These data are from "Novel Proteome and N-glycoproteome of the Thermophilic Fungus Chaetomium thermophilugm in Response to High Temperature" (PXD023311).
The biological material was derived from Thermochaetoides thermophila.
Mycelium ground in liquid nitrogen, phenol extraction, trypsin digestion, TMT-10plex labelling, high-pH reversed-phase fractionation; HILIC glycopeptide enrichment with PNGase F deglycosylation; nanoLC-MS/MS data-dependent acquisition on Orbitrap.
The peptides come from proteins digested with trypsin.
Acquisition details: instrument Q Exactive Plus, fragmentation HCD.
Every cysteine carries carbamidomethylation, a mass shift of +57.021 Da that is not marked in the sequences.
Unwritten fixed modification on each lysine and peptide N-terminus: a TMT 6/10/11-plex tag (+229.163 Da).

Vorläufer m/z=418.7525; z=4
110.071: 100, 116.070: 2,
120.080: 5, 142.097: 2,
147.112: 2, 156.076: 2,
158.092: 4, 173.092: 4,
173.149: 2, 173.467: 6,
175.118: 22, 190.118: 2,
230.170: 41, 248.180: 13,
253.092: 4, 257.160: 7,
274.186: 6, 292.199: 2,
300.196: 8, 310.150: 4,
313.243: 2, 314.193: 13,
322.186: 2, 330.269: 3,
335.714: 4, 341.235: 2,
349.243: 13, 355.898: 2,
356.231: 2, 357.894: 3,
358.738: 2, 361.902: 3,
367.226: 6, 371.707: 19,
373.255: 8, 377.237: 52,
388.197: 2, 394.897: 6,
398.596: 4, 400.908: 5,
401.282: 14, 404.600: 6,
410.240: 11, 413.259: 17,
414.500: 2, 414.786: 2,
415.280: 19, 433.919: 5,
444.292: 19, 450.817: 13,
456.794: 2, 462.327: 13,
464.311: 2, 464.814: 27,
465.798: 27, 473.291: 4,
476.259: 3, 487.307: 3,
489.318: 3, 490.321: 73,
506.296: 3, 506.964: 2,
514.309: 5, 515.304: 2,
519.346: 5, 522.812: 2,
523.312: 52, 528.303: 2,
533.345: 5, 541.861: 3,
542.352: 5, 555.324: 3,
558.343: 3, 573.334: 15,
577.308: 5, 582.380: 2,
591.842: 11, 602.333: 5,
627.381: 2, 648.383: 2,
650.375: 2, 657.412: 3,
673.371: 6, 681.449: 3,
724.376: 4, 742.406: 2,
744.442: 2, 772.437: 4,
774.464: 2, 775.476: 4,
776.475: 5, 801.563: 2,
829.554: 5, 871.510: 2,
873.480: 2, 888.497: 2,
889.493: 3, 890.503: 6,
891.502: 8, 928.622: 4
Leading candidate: FLHDKEAVVR
Assignment confidence: confident, 99%
Mass error: -3.9 ppm; Share of listed intensity explained: 67%; Bonds covered: 9 of 9; Protein match: Deoxyhypusine hydroxylase (LIA1, G0S556); Observed mass: 1670.981 Da; Order not shown by the fragments: none
Fragment annotation:
ion	m/z
immonium H	110.071
b2	490.321
y7²⁺	523.312
b1	377.237
intact tag	230.170
y6²⁺	465.798
y1	175.118
b4²⁺	371.707
y4	444.292
y5	573.334
a2	462.327
a1	349.243
b3²⁺	314.193
b6³⁺	410.240
y8²⁺	591.842
y3	373.255
y2-NH3	257.160
DKEA internal	673.371
y8³⁺	394.897
y2	274.186
b5³⁺	367.226
DKE internal	602.333
b7³⁺	433.919
y7-H2O²⁺	514.309
immonium F	120.080
DK internal	473.291
HD internal	253.092
y1-NH3	158.092
KEA internal	558.343
y5-H2O	555.324
KE internal	487.307
KEAV internal	657.412
precursor-NH3⁴⁺	414.500
y3-NH3	356.231
b4	742.406
b7²⁺	650.375
b3	627.381
y9²⁺	648.383
y6-H2O²⁺	456.794